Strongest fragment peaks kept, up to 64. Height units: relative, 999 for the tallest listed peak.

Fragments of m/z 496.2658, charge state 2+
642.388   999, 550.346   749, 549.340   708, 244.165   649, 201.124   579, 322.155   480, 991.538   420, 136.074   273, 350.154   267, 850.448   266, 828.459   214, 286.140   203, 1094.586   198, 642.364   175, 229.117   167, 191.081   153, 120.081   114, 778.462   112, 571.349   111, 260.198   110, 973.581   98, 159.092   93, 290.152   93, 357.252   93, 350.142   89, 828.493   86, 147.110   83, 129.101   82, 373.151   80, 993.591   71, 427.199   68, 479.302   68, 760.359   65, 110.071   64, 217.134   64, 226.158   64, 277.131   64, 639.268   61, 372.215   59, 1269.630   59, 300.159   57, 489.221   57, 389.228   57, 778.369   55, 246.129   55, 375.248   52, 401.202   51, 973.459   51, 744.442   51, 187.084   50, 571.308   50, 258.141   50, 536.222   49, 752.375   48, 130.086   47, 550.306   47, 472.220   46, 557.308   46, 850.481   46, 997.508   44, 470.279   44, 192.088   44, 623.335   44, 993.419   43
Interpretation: YWADVIPK
Reliability: 99%
Modifications: none | Calculated monoisotopic mass: 990.5175 Da | Mass error: -0.4 ppm | Explained intensity: 43% | Bonds covered: 7 of 7 | Organism: Schistosoma haematobium | Order not shown by the fragments: none
Annotated peaks: 130.086 = y1-17; 136.074 = immonium Y; 147.110 = y1; 159.092 = immonium W; 226.158 = y2-18; 244.165 = y2; 286.140 = int(ADV); 322.155 = a2; 350.154 = b2; 357.252 = y3; 373.151 = int(WAD); 472.220 = int(WADV); 536.222 = b4; 571.349 = y5; 642.388 = y6; 828.459 = y7; 991.538 = parent

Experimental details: The biological material was derived from Schistosoma haematobium. The sample: strain: Egyptian strain. The digest was prepared with trypsin. Measurements were performed with TripleTOF 5600 as the instrument.